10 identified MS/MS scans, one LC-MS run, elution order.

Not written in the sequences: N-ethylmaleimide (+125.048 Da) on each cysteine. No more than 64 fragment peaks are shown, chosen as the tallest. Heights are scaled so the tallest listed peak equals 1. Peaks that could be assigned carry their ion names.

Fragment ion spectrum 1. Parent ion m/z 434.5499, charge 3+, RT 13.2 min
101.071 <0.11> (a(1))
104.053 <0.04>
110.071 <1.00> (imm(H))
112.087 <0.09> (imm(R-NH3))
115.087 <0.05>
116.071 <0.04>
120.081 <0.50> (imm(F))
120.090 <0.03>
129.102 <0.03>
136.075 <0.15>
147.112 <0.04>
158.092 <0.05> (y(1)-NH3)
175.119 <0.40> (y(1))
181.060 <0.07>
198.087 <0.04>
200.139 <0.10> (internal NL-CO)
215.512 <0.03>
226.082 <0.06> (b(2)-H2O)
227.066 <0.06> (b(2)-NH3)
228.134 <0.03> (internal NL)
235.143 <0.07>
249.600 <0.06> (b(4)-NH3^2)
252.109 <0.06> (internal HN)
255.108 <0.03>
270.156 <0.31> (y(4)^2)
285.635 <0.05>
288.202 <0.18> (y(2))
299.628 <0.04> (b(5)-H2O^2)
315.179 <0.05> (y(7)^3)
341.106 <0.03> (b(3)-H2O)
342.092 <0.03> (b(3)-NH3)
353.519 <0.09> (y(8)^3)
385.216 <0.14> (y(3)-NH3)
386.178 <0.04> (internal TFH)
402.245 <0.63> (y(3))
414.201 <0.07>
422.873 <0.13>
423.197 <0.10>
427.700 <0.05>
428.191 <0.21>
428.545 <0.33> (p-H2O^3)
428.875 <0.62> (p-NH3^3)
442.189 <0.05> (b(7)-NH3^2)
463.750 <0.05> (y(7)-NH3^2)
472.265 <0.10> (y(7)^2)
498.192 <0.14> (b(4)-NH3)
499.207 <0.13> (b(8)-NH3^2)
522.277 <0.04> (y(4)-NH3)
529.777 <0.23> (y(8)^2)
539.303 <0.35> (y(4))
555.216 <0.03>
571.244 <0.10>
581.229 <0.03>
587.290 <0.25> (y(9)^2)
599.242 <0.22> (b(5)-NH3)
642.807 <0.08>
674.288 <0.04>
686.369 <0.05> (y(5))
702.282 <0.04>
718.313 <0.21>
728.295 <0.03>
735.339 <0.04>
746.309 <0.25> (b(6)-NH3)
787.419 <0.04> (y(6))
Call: QDDRTFHNLR
Confidence: confident, 99%
Runners-up: -
Formula: C54H84N20O18
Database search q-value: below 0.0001

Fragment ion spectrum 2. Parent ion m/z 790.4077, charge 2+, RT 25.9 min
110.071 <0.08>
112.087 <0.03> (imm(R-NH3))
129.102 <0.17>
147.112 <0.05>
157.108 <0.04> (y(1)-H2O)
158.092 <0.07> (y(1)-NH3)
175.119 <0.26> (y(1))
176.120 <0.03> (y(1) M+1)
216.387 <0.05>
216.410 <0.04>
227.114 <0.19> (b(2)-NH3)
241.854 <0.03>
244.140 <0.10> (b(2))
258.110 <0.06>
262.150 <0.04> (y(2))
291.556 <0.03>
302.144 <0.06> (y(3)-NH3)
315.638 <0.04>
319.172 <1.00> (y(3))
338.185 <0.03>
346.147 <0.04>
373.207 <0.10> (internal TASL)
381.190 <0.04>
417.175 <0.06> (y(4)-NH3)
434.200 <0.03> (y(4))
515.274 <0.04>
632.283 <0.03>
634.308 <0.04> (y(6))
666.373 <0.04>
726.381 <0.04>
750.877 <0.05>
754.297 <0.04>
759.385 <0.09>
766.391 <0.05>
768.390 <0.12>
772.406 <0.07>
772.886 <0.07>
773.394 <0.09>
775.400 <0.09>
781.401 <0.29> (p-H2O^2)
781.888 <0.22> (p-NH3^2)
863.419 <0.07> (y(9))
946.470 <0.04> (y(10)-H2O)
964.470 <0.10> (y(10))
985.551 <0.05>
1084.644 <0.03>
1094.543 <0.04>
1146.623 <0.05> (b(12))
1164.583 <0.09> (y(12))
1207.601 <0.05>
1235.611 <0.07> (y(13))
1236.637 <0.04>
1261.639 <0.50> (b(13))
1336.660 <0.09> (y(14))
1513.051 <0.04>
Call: SRTASLTSAASIDGSR
Confidence: confident, 99%
Runners-up: -
Formula: C62H110N22O26
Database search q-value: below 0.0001
Protein's organism: Rattus norvegicus

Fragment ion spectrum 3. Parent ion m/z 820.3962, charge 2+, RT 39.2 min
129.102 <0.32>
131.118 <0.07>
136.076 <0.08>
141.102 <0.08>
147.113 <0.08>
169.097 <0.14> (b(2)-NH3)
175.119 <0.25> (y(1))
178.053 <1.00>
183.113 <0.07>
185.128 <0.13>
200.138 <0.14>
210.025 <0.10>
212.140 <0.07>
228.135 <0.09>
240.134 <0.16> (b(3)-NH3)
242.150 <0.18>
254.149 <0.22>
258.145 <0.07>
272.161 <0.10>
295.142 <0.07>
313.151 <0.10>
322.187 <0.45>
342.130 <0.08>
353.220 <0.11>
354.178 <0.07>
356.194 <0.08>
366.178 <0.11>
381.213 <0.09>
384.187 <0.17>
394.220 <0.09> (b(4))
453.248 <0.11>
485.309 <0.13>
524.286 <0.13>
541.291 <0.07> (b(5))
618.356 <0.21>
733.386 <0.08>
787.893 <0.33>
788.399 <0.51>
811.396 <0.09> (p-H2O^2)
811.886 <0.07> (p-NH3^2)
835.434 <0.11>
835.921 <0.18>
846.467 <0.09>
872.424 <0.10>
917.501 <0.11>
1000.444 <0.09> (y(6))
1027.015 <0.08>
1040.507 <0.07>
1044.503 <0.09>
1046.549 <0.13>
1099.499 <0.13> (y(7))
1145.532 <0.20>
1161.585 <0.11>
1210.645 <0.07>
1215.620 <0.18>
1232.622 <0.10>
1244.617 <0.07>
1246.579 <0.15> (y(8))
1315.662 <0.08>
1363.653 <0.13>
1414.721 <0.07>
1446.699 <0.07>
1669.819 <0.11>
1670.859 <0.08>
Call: KGAHFVQLCCQR
Confidence: probable, 90%
Runners-up: -
Formula: C71H110N22O19S2
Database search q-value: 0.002
Protein's organism: Rattus norvegicus
Looks chimeric with: KM(ox)MADEALDSGLVSR, 2+, precursor 819.89. Ions: y(6) 618.356, y(7) 733.386, y(8) 846.467, y(10) 1046.549, y(11) 1161.585, y(12) 1232.622, y(13) 1363.653

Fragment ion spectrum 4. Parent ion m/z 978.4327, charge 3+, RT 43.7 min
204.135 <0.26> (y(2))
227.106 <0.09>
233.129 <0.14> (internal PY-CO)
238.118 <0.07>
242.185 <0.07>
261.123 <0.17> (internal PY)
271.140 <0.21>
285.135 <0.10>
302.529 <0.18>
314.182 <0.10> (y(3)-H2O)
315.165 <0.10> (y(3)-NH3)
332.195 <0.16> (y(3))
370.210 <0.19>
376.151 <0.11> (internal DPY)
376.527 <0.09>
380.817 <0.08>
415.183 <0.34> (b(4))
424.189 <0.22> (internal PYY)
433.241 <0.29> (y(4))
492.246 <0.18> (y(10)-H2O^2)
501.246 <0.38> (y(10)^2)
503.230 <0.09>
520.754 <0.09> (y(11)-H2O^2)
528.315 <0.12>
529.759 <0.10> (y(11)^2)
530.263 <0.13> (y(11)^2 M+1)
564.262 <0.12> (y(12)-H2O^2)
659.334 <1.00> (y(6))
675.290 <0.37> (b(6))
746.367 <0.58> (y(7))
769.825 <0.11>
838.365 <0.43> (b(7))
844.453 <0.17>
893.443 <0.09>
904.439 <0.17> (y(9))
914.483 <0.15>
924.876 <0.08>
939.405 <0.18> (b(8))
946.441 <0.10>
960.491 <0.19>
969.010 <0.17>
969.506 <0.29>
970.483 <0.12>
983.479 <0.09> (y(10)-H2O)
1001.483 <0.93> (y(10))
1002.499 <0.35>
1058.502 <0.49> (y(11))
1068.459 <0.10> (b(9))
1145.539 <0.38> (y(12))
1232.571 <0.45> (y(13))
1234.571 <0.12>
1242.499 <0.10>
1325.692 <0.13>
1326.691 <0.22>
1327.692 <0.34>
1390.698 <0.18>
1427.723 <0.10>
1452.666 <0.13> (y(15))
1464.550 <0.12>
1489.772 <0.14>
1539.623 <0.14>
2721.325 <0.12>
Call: LGEDPYYTENGGGQGYSSGPGTSPETQGK
Confidence: confident, 99%
Runners-up: -
Formula: C124H181N33O50
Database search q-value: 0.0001
Protein's organism: Rattus norvegicus

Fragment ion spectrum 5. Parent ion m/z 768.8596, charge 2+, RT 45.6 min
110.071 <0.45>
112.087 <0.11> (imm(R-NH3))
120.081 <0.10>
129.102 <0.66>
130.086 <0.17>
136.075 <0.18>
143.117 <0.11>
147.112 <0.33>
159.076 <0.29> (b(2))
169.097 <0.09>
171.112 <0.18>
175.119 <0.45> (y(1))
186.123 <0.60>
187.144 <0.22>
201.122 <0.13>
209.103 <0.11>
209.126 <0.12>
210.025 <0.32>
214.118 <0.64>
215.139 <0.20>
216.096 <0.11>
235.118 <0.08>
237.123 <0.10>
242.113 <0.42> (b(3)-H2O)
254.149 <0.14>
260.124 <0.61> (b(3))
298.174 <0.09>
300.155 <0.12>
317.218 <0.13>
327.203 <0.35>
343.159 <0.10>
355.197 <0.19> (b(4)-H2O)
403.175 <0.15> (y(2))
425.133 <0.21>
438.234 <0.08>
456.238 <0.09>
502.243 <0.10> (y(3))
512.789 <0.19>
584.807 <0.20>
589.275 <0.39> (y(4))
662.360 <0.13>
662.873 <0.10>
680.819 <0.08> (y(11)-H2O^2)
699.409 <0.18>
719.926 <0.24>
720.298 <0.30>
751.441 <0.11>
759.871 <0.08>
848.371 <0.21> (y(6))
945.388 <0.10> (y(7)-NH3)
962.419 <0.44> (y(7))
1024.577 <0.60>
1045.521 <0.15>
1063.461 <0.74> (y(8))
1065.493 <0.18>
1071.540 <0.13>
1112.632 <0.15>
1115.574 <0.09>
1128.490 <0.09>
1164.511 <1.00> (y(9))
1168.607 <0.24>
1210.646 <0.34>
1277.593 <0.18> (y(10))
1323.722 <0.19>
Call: TGTLTTNQMSVCR
Confidence: confident, 99%
Runners-up: -
Formula: C61H105N19O23S2
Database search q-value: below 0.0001

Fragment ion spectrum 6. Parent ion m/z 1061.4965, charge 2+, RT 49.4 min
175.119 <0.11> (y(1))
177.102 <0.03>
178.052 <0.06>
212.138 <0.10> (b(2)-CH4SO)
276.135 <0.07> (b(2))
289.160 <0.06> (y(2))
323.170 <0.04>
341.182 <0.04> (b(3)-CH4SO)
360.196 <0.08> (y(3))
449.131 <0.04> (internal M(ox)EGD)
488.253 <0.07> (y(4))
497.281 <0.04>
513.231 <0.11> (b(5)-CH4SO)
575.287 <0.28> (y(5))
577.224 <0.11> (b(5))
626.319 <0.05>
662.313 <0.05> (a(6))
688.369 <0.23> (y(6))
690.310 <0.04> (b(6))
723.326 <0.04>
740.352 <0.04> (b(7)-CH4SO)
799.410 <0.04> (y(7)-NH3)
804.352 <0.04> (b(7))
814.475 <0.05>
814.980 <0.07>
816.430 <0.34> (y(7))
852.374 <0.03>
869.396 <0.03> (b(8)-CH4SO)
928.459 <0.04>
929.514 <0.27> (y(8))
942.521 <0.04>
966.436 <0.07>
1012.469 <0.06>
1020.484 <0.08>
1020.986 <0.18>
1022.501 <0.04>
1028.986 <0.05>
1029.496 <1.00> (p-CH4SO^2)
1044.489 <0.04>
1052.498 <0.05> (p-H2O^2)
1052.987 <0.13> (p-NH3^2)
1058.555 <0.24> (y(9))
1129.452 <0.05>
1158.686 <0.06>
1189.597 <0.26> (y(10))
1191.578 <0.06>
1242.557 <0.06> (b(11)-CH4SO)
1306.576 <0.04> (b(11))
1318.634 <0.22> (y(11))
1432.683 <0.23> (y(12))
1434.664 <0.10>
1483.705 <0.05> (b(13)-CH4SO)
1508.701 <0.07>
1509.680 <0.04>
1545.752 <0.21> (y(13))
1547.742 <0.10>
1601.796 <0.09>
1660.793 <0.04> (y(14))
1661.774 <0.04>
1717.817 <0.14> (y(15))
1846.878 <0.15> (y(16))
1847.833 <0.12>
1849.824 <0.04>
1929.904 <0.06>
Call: KM(ox)EGDLNEMEIQLSQANR
Confidence: confident, 99%
Runners-up: -
Formula: C85H144N26O33S2
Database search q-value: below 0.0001

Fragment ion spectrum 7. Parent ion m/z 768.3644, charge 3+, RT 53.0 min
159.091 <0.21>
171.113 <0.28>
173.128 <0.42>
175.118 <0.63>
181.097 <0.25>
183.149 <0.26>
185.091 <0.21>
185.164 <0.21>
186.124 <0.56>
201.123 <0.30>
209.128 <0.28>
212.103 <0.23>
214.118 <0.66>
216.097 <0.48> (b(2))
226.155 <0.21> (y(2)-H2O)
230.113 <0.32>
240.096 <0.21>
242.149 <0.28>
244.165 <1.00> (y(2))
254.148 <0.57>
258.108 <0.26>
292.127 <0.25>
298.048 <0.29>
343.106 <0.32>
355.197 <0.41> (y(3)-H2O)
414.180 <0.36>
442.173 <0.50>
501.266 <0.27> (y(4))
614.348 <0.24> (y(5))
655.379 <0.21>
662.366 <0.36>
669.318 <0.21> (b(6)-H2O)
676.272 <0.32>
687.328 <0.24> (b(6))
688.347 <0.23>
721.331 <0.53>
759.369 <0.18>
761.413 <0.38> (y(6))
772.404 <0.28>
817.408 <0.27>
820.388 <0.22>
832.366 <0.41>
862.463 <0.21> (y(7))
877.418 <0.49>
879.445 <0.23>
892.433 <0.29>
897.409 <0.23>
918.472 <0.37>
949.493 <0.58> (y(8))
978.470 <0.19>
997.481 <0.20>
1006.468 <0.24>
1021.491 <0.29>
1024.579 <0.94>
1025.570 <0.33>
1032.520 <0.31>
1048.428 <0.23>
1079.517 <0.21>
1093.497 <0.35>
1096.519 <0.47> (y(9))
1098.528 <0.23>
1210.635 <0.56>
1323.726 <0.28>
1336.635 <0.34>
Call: SQQETLYQTQM(ox)STFIQEPK
Confidence: confident, 99%
Runners-up: -
Formula: C99H155N25O36S
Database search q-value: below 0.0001
Protein's organism: Rattus norvegicus

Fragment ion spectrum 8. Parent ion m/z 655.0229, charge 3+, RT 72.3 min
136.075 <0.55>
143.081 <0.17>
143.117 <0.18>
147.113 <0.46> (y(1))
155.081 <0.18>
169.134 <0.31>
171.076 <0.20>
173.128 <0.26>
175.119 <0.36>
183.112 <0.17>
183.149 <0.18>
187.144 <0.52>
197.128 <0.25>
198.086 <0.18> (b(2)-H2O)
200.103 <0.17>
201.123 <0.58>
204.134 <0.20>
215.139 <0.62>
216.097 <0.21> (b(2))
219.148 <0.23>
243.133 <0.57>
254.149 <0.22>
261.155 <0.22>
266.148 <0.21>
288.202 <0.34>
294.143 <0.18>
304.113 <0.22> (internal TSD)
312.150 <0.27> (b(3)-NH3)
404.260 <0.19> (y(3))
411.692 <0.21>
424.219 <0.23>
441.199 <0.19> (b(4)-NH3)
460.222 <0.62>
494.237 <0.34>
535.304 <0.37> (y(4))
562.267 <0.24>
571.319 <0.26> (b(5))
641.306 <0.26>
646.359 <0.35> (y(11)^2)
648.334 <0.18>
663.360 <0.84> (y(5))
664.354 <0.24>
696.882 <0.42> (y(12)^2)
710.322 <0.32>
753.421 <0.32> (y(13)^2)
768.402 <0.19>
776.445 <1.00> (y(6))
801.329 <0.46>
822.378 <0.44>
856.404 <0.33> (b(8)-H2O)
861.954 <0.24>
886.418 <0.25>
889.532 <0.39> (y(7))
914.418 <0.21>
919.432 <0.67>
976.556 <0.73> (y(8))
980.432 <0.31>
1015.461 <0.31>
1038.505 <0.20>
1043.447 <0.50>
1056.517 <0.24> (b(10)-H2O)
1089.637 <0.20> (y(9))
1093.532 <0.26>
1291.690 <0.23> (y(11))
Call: QSLELTSDLSILQMTRK
Confidence: confident, 99%
Runners-up: -
Formula: C83H147N23O29S
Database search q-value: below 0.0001
Protein's organism: Rattus norvegicus

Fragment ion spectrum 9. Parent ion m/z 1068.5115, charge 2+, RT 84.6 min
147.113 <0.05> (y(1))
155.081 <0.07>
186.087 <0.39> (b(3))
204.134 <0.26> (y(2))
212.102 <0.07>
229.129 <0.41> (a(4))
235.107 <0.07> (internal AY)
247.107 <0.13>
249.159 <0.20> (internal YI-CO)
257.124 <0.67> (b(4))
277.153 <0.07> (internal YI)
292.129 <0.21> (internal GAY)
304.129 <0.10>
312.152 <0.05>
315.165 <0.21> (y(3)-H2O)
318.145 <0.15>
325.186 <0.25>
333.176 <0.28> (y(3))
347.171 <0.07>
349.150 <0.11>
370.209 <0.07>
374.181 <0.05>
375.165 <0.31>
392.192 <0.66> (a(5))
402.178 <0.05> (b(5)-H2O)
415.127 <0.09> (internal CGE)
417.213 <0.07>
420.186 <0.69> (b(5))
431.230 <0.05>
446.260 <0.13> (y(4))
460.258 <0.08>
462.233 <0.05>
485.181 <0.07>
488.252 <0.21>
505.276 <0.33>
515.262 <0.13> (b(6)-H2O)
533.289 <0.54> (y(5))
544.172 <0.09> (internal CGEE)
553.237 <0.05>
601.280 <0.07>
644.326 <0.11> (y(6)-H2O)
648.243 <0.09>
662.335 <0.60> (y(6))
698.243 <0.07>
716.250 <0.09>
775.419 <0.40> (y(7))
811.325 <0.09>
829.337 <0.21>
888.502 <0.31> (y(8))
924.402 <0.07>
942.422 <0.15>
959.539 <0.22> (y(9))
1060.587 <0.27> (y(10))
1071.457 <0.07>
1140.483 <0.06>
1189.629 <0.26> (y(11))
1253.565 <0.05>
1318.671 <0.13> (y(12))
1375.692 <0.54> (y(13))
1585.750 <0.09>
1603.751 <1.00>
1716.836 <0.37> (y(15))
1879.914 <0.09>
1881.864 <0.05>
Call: GAGAYICGEETALIESIEGK
Confidence: confident, 99%
Runners-up: -
Formula: C92H146N22O34S
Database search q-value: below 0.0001
Protein's organism: Rattus norvegicus

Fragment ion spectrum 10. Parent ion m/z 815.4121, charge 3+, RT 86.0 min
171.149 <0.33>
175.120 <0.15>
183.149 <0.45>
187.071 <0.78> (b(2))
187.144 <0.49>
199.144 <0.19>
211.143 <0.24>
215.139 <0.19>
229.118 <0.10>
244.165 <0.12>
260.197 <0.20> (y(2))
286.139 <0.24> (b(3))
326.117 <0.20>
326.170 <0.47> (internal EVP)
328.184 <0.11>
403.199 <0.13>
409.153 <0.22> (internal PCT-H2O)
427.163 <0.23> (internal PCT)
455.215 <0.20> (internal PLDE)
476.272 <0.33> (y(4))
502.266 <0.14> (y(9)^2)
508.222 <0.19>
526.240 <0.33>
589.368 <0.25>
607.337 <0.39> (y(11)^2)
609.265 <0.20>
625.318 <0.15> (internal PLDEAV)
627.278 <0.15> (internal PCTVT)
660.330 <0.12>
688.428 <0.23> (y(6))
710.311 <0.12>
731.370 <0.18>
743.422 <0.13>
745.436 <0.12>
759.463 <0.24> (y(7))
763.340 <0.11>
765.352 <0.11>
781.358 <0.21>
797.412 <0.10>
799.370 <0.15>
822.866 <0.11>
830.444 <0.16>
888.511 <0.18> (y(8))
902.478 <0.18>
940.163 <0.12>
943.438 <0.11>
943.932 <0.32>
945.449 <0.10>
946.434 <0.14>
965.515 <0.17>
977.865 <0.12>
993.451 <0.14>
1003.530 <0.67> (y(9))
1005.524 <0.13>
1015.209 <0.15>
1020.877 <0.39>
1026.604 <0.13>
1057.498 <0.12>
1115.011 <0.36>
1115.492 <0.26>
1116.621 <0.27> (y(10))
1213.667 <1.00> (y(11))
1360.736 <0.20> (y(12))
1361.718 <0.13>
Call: GEVPCTVTTAFPLDEAVLSELK
Confidence: confident, 99%
Runners-up: -
Formula: C109H174N24O37S
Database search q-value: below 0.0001
Looks chimeric with: IAAFADAAVDPIDFPLAPAYAVPK, 3+, precursor 815.10. Ions: y(2) 244.165, b(7) 660.330, b(8) 731.370, b(9) 830.444, y(10) 1026.604

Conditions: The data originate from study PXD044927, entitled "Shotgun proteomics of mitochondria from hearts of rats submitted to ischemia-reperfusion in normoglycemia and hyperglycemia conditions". The sample comes from Rattus norvegicus. Proteins were proteolysed with trypsin. Run on Q Exactive HF.